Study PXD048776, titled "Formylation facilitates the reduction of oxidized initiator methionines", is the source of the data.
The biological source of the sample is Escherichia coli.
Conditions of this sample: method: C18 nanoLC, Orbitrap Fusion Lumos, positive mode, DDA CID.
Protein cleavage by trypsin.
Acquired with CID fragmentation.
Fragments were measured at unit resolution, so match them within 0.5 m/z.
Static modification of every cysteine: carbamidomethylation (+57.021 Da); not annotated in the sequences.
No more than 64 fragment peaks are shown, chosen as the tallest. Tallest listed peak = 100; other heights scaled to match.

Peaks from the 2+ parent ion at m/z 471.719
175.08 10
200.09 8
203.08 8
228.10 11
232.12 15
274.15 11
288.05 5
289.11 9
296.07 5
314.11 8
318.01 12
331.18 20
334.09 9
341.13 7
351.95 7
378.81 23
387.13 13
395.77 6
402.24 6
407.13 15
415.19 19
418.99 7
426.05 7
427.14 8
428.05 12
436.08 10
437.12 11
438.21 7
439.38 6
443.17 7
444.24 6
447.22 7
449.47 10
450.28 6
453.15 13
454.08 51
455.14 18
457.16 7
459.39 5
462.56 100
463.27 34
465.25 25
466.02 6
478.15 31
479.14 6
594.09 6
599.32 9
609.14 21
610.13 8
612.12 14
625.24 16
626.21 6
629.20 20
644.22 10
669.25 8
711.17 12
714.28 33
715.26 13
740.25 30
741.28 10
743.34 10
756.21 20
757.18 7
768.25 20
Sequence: SDDFFVGR
Confidence: 99%
Next best: none in contention
Elemental formula: C42H59N11O14 | Share of listed intensity explained: 37% | Backbone bonds with an ion: 6 of 7 | Neutral mass: 941.423 Da
Peaks accounted for: 462.56 p-H2O^2; 478.15 y4; 740.25 y6; 768.25 b7; 331.18 y3; 625.24 y5; 232.12 y2; 612.12 b5; 318.01 b3; 711.17 b6; 437.12 a4; 175.08 y1; 741.28 y6+i; 314.11 y3-NH3; 203.08 b2; 594.09 b5-H2O; 479.14 y4+i; 626.21 y5+i